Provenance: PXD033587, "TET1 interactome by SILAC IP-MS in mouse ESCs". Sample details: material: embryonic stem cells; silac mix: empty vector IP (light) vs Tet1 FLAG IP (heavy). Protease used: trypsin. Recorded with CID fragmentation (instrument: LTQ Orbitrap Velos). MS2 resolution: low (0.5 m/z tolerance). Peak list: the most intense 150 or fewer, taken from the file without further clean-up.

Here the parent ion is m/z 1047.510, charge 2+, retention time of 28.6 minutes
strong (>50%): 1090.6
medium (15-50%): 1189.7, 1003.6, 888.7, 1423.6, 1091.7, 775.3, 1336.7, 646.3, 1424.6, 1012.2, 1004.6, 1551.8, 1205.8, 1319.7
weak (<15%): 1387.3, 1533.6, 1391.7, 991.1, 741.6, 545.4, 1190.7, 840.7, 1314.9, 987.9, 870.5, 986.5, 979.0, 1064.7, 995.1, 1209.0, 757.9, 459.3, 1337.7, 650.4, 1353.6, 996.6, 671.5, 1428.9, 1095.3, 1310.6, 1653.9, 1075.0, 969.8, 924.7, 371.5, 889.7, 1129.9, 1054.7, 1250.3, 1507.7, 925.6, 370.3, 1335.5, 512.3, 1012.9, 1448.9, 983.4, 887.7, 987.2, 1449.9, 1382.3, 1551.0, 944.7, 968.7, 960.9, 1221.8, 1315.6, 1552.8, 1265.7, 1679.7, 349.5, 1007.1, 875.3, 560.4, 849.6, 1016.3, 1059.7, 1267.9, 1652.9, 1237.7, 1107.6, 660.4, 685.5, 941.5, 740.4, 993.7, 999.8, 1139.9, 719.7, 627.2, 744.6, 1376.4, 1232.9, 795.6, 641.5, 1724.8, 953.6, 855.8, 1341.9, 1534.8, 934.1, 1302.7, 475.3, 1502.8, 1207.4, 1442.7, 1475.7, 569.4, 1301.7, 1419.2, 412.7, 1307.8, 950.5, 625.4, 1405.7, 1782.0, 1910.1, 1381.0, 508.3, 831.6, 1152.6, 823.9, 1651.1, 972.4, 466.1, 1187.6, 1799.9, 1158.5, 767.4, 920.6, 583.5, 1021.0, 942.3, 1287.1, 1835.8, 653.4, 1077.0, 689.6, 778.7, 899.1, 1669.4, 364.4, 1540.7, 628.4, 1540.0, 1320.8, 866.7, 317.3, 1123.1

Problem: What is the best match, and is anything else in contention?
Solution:
#1 LDVNTQSFVSDIETSSGER[+10.0083] | confident

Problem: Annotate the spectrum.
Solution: 1090.6: y10; 1189.7: y11; 1003.6: y9; 888.7: y8; 1423.6: y13; 1091.7: b10; 775.3: y7; 1336.7: y12; 646.3: y6; 1424.6: y13 M+1; 1551.8: y14; 1319.7: b12 or y12-NH3; 991.1: y18++; 545.4: y5; 1190.7: y11 M+1; 870.5: y8-H2O; 986.5: b9-H2O or y9-NH3; 1337.7: y12 M+1; 671.5: b6; 924.7: y17-H2O++; 889.7: y8 M+1; 1552.8: y14 M+1; 1652.9: y15; 740.4: b7-H2O; 1302.7: b12-NH3; 1301.7: b12-H2O; 1405.7: y13-H2O; 1910.1: b18; 653.4: b6-H2O

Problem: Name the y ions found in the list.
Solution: y5, y6, y7, y8, y9, y10, y11, y12, y13, y14, y15 and y18.